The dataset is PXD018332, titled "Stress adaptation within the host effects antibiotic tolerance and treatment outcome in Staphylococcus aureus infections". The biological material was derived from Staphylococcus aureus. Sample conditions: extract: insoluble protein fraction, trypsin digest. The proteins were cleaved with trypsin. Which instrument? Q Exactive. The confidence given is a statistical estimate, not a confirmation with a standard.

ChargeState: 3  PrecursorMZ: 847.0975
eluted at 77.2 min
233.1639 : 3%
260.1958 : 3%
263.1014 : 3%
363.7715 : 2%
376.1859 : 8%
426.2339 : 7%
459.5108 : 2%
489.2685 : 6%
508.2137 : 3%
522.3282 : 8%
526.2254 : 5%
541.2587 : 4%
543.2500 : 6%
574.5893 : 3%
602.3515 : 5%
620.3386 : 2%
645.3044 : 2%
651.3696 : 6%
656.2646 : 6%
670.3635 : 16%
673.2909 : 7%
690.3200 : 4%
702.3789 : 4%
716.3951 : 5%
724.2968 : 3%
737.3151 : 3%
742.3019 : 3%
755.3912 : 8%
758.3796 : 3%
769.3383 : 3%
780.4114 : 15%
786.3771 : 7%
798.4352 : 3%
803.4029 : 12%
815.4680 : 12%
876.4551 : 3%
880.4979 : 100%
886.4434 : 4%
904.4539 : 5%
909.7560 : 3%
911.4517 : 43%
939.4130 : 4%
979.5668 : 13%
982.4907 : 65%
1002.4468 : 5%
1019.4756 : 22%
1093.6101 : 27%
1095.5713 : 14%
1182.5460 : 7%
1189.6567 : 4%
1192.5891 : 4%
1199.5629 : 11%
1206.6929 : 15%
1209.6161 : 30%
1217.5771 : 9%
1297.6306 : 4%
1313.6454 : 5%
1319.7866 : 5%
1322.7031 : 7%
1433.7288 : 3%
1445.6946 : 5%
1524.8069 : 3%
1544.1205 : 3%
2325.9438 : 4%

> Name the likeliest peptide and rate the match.
FISNNNITDPTLNLAMEEYVLK [very strong, 99%]

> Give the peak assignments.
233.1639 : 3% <a2>
260.1958 : 3% <y2>
263.1014 : 3% <?>
363.7715 : 2% <?>
376.1859 : 8% <?>
426.2339 : 7% <int. PTLN>
459.5108 : 2% <?>
489.2685 : 6% <?>
508.2137 : 3% <?>
522.3282 : 8% <y4>
526.2254 : 5% <?>
541.2587 : 4% <?>
543.2500 : 6% <?>
574.5893 : 3% <?>
602.3515 : 5% <?>
620.3386 : 2% <?>
645.3044 : 2% <?>
651.3696 : 6% <y5>
656.2646 : 6% <?>
670.3635 : 16% <?>
673.2909 : 7% <b6-17>
690.3200 : 4% <b6>
702.3789 : 4% <?>
716.3951 : 5% <?>
724.2968 : 3% <?>
737.3151 : 3% <?>
742.3019 : 3% <?>
755.3912 : 8% <?>
758.3796 : 3% <?>
769.3383 : 3% <?>
780.4114 : 15% <y6>
786.3771 : 7% <b7-17>
798.4352 : 3% <?>
803.4029 : 12% <b7>
815.4680 : 12% <?>
876.4551 : 3% <a8>
880.4979 : 100% <?>
886.4434 : 4% <b8-18>
904.4539 : 5% <b8>
909.7560 : 3% <?>
911.4517 : 43% <y7>
939.4130 : 4% <?>
979.5668 : 13% <?>
982.4907 : 65% <y8>
1002.4468 : 5% <b9-17>
1019.4756 : 22% <b9>
1093.6101 : 27% <?>
1095.5713 : 14% <y9>
1182.5460 : 7% <?>
1189.6567 : 4% <?>
1192.5891 : 4% <y10-17>
1199.5629 : 11% <b11-18>
1206.6929 : 15% <?>
1209.6161 : 30% <y10>
1217.5771 : 9% <b11>
1297.6306 : 4% <?>
1313.6454 : 5% <b12-17>
1319.7866 : 5% <?>
1322.7031 : 7% <y11>
1433.7288 : 3% <?>
1445.6946 : 5% <?>
1524.8069 : 3% <?>
1544.1205 : 3% <?>
2325.9438 : 4% <?>